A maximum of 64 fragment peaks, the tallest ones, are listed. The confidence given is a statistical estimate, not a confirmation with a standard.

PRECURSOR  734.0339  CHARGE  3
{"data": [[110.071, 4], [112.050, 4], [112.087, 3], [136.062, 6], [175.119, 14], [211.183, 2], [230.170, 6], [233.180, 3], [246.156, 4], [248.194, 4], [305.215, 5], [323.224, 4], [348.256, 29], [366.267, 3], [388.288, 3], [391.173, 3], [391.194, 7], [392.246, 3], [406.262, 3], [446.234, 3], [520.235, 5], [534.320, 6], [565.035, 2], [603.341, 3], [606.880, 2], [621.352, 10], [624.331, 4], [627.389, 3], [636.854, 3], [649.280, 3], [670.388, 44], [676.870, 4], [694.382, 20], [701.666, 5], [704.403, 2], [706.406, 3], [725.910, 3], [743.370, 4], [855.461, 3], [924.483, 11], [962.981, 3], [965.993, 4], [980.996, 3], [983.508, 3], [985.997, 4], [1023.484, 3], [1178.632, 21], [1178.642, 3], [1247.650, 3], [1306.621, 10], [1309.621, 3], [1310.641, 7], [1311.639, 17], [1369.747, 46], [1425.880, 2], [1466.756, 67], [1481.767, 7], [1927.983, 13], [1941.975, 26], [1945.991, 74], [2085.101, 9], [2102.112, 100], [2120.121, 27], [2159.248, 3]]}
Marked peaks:
ion	m/z
y1	175.119
y3	391.194
y4	520.235
y5	649.280
y7	1178.632
b1	406.262
b2	534.320
b3	621.352
b5	855.461
y8-H3PO4	1247.650
y8-H3PO4++	624.331
y10-H3PO4	1481.767
b3-H2O	603.341
b6-H3PO4	924.483
b12-H3PO4	1927.983
imm(H)	110.071
imm(R-NH3)	112.087
cleaved tag	305.215
Candidates: {"(tmtpro)-TQSPHS(ph)PK(tmtpro)EESER": "99%"}
Chemical formula: C77[13C]14H149N22[15N]4O34P; Calculated mass: 2199.0818 Da; Backbone bonds with an ion: 9 of 12; Stretches of unproven order: P4-H5, P7-K8, S11-E12

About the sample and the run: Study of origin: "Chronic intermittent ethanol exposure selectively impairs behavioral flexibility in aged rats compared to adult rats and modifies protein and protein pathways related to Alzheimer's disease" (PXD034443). Sample origin: Rattus norvegicus. Sample details: material: hippocampus; time: aged (70 weeks old at start); extract: phosphopeptide enrichment; tmt mix: ethanol gavage and water gavage rats; fraction: 4. Digestion was done with trypsin. Spectrometer: Q Exactive HF.